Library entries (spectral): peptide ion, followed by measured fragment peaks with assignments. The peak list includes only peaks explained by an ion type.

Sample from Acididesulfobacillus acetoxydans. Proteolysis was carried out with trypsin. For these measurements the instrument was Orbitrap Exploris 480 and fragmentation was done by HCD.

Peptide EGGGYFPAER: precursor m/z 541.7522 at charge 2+
472.254:100 [y4]
619.323:52 [y5]
136.076:38 [immonium Y]
283.106:12 [b4-H2O]
782.385:11 [y6]
896.430:11 [y8]
446.168:10 [b5-H2O]
175.120:9 [y1]
120.082:8 [immonium F]
169.062:8 [b2-H2O]
839.403:7 [y7]
953.449:6 [y9]
455.227:5 [y4-NH3]
102.056:5 [a1]
375.202:4 [y3]
310.166:4 [y5++]
187.072:2 [b2]
278.115:2 [GGY internal]
159.077:2 [a2]
602.297:2 [y5-NH3]
226.084:2 [b3-H2O]
601.315:2 [y5-H2O]
301.115:2 [b4]
244.093:1 [b3]
304.164:1 [y2]
Certainty: secure

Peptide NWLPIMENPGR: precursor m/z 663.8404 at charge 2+
913.462:100 [y8]
301.131:27 [b2]
273.136:23 [a2]
414.216:22 [b3]
1026.546:14 [y9]
457.234:10 [y8++]
703.323:8 [y6]
284.102:4 [b2-NH3]
443.240:4 [y4]
816.402:3 [y7]
183.150:3 [LP-CO internal]
211.145:3 [LP internal]
513.780:3 [y9++]
283.120:3 [b2-H2O]
572.283:3 [y5]
329.194:2 [y3]
159.093:2 [immonium W]
397.192:2 [b3-NH3]
585.272:1 [PIMEN internal]
175.120:1 [y1]
312.168:1 [y3-NH3]
396.206:1 [b3-H2O]
Certainty: secure

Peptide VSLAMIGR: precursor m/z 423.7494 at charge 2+
547.306:100 [y5]
747.424:79 [y7]
660.386:70 [y6]
476.269:50 [y4]
175.120:44 [y1]
159.114:26 [a2]
187.109:24 [b2]
282.182:16 [b3-H2O]
374.211:14 [y7++]
345.228:13 [y3]
158.094:11 [y1-NH3]
328.200:7 [y3-NH3]
Certainty: secure